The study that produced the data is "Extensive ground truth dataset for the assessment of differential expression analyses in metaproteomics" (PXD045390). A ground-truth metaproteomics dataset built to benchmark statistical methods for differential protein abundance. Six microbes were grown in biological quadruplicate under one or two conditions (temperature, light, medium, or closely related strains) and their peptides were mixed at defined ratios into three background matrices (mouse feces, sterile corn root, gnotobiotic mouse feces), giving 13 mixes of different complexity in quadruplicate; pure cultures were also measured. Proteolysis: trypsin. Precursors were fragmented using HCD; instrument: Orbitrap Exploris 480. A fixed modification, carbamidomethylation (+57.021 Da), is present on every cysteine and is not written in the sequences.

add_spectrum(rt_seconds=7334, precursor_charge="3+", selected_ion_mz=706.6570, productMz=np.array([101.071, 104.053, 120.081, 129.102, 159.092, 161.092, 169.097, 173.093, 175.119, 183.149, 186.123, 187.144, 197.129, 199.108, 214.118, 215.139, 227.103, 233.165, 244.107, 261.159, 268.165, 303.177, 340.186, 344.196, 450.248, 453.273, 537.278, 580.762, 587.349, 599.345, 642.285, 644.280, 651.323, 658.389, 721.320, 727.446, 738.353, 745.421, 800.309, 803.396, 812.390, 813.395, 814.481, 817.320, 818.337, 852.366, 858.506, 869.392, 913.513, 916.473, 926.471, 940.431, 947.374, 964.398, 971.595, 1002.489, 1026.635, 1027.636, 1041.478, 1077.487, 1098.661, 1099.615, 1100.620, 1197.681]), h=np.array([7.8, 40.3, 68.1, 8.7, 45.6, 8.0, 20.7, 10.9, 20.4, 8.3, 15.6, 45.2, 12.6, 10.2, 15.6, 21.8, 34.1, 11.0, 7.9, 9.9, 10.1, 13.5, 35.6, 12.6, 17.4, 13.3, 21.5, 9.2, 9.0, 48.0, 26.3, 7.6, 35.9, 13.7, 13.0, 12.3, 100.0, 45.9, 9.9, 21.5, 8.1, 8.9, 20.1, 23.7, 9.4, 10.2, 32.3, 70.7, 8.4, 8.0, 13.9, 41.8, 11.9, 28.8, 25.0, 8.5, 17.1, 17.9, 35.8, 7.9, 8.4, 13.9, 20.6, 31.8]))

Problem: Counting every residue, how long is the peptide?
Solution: The peptide has 20 residues.

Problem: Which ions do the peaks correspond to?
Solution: a2 = 101.071 | imm(M) = 104.053 | imm(F) = 120.081 | imm(W) = 159.092 | int TA = 173.093 | y1 = 175.119 | int FL-CO = 233.165 | int GW = 244.107 | int FL = 261.159 | y3 = 303.177 | y4 = 450.248 | y5 = 537.278 | y6 = 651.323 | y7-NH3 = 721.320 | y7 = 738.353 | b8-NH3 = 800.309 | y8-NH3 = 852.366 | y8 = 869.392 | y9 = 940.431 | b9-NH3 = 947.374 | b9 = 964.398 | y10 = 1041.478 | b10 = 1077.487

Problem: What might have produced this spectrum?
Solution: AGWGENMAFLTAMSNSFGAR
Estimated probability: 99%
Other contenders: none found
Probable co-eluting peptide: TLPELLSAIDAIR (2+, m/z 706.41): b2 = 215.139 | y5 = 587.349 | y6 = 658.389 | y7 = 745.421 | y8 = 858.506 | y9 = 971.595 | y11 = 1197.681